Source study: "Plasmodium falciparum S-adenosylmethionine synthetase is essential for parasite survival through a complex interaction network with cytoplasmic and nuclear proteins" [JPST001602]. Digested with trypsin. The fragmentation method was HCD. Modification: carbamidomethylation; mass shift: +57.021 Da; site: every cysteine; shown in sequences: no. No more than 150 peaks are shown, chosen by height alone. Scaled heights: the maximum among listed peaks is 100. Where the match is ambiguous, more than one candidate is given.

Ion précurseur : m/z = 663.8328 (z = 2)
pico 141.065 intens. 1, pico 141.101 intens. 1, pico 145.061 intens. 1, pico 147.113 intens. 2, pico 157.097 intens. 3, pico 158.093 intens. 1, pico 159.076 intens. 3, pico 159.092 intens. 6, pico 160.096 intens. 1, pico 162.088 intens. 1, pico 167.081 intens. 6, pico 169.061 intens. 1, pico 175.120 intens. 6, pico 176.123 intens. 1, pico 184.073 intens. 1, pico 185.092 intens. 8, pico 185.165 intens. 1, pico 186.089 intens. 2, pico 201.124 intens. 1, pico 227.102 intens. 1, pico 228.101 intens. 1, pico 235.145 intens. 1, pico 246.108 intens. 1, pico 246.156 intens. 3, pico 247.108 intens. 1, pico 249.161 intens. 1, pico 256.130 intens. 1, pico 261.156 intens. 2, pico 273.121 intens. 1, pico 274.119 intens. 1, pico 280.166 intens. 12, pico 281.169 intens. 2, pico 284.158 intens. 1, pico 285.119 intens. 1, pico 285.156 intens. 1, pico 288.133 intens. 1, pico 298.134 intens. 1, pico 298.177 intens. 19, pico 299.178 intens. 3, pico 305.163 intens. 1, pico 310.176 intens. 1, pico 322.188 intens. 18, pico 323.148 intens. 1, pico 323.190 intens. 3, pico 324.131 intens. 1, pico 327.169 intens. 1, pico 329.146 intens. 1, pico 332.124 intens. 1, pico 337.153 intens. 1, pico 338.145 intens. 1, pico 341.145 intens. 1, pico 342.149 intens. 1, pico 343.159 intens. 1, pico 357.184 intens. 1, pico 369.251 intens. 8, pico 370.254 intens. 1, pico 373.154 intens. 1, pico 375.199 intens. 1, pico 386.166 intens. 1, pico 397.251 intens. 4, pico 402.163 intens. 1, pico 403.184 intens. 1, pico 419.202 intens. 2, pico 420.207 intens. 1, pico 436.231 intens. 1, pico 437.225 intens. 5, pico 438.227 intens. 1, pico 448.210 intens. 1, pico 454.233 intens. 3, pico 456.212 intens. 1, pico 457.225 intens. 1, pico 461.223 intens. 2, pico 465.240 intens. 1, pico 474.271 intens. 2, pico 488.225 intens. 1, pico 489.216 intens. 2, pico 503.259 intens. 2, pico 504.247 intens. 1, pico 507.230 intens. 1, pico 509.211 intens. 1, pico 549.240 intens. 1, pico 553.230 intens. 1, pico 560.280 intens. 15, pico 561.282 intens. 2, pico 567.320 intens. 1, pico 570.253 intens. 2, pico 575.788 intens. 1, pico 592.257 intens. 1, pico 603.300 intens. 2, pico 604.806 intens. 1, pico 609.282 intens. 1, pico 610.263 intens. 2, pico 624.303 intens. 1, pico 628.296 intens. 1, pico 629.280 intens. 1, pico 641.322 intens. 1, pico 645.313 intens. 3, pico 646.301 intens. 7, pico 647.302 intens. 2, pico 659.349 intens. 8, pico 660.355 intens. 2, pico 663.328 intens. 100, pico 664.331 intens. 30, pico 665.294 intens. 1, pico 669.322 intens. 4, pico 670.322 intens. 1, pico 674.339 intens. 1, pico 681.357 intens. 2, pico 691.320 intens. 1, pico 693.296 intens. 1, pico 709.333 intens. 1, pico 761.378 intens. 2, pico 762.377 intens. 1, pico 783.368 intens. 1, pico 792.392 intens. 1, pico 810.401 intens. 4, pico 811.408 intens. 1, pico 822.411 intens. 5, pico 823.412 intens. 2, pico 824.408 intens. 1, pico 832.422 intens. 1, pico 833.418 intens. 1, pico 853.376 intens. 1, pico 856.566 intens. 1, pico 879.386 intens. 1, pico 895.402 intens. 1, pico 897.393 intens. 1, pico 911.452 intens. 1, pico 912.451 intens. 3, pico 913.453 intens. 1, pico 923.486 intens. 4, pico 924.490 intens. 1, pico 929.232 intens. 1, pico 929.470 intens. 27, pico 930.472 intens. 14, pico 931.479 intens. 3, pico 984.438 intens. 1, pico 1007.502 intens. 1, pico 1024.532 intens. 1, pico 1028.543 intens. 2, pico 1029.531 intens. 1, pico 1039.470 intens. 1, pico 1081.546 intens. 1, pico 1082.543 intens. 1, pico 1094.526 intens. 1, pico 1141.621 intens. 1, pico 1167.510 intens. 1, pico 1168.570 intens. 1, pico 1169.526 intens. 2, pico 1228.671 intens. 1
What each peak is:
m/z 147.11: y1 +K
m/z 310.18: y2 +Y
m/z 454.23: y4 +GS
m/z 567.32: y5 +I
m/z 681.36: y6 +N
m/z 810.40: y7 +E
m/z 923.49: y8 +L
m/z 1024.53: y9 +T
m/z 1081.55: y10 +G
m/z 1168.57: y11 +S
m/z 159.08: b2 +TG
m/z 246.11: b3 +S
m/z 646.30: b7
m/z 792.39: y7-H2O
m/z 1007.50: y9-NH3
m/z 575.79: y11-H2O^2
m/z 141.07: b2-H2O
m/z 228.10: b3-H2O
m/z 285.12: b4-H2O
m/z 386.17: b5-H2O
m/z 628.30: b7-H2O
m/z 912.45: b10-H2O
m/z 647.30: b7 iso1
m/z 811.41: y7 iso1
m/z 913.45: b10-H2O iso1
m/z 924.49: y8 iso1
m/z 1082.54: y10 iso1
Sequences that fit:
#1 TGSGTLENIGSYK [0.99]
Mods: none
Molecular formula: C56H91N15O22
Calculated mass: 1325.6463 Da
Precursor mass error: +3.6 ppm
Intensity explained: 11%
Cleavages seen: 10 of 12
Order taken from the database: T1-G2, G10-S11